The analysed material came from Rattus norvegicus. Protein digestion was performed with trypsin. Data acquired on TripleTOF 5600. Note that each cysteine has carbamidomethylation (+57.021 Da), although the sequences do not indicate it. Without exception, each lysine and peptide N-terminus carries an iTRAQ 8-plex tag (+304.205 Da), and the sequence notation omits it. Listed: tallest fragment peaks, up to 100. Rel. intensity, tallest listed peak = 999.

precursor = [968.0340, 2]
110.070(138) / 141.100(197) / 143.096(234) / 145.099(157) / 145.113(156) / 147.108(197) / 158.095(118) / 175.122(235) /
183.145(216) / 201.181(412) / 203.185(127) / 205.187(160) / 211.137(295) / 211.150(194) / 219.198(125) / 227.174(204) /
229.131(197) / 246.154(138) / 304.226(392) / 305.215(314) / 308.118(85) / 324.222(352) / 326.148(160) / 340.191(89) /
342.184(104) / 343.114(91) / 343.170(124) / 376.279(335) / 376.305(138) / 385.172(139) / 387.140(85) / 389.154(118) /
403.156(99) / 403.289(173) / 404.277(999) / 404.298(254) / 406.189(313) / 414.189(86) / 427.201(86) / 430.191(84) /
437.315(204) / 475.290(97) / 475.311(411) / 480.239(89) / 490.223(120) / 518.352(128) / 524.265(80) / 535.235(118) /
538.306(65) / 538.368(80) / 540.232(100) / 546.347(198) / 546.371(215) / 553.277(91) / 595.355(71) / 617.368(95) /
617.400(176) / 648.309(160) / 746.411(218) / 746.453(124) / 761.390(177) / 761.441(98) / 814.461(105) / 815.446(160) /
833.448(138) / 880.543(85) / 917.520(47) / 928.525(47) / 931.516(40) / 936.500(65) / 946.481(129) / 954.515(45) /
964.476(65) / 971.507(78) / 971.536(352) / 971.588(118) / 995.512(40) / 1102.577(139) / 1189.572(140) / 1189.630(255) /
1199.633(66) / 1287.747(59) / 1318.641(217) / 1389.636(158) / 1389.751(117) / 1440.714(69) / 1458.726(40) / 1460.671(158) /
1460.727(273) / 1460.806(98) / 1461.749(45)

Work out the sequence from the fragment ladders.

The neutral mass calculated from the precursor m/z 968.0340 and charge 2+ is 1934.053 Da.

y series, C-terminal end first, starting from the mass of water plus a proton (19.018):
y1 175.122: +156.104 = R
y2 246.154: +71.032 = A
y3 406.189: +160.035 = C(+57.02)
y4 535.235: +129.046 = E
y5 648.309: +113.074 = L/I
y6 761.390: +113.081 = L/I
y8 971.536: +210.146 = a gap (could be L/I + P, in either order)
y9 1102.577: +131.041 = M
y11 1318.641: +216.064 = a gap (could be D + T, or E + S, in either order)
y13 1460.727: +142.086 = maybe A + A
Step from the last y ion to MH+: 474.33 = a gap of unknown composition

Beginning at a proton (1.007), read the b ions from the N-terminus:
b1 404.277: +403.270 = V with the terminal +304.21
b2 475.311: +71.034 = A
b3 546.347: +71.036 = A
b4 617.400: +71.053 = A
b? 1287.747: +670.347 = a gap of unknown composition

Partial sequence: VAAA(216.064 Da)M(210.146 Da)LLECAR. Read L as L or I.

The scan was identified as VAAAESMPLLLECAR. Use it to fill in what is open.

ES weighs 216.075, for the gap of 216.064.
PL weighs 210.137, for the gap of 210.146.
Total: 1934.027 Da calculated, 1934.053 Da from the precursor.

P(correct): 99%
Peak labels: 175.122 [y1]; 246.154 [y2]; 406.189 [y3]; 535.235 [y4]; 648.309 [y5]; 761.390 [y6]; 971.536 [y8]; 1102.577 [y9]; 1189.630 [y10]; 1318.641 [y11]; 1460.727 [y13]; 404.277 [b1]; 475.311 [b2]; 546.347 [b3]; 617.400 [b4]; 1287.747 [b10]; 158.095 [y1-NH3]; 229.131 [y2-NH3]; 389.154 [y3-NH3]; 954.515 [y8-NH3]; 815.446 [b6-H2O]; 946.481 [b7-H2O]; 518.352 [a3]; 342.184 [internal MPL]; 437.315 [internal PLLL]; 305.215 [intact tag]